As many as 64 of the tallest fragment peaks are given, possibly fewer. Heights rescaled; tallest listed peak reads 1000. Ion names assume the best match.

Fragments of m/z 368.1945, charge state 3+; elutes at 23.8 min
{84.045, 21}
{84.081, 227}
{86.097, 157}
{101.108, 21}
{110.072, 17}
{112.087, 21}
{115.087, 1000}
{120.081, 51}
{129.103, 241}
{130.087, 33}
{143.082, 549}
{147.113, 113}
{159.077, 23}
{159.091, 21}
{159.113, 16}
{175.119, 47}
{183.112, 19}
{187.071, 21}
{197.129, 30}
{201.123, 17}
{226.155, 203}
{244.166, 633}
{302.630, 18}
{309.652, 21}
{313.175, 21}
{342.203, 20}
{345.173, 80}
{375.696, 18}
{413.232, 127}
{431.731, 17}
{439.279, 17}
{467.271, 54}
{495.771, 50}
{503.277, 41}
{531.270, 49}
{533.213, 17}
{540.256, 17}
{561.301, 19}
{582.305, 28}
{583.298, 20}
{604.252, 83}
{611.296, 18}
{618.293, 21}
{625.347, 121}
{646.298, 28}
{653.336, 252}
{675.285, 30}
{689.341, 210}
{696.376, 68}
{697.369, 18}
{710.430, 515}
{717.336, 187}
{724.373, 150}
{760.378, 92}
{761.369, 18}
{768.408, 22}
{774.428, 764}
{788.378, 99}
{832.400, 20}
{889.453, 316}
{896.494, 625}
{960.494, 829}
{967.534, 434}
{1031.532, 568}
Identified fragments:
* 147.113 = y1
* 244.166 = y2
* 561.301 = y5
* 774.428 = y7
* 889.453 = y8
* 960.494 = y9
* 1031.532 = y10
* 143.082 = b2
* 129.103 = y1-H2O
* 130.087 = y1-NH3
* 226.155 = y2-H2O
* 710.430 = y7-CH4SO
* 896.494 = y9-CH4SO
* 967.534 = y10-CH4SO
* 115.087 = a2
* 159.077 = int. AD-CO
* 187.071 = int. AD
* 84.081 = imm. K-NH3
* 86.097 = imm. L/I
* 101.108 = imm. K
* 112.087 = imm. R-NH3
Best candidate: AAADGRGM(+15.99)LPK
Confidence: 99%
Modified residues: oxidation on M8
Calculated monoisotopic mass: 1101.5601 Da
Error: +1.4 ppm
Intensity explained: 76%
Backbone bonds with an ion: 7 of 10
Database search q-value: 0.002
Protein's organism: Homo sapiens
Observed mass: 1101.562 Da

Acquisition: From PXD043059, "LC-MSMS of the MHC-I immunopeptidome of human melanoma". Organism of origin: Homo sapiens. Digestion: none; peptides measured without protease treatment. Spectrometer: orbitrap.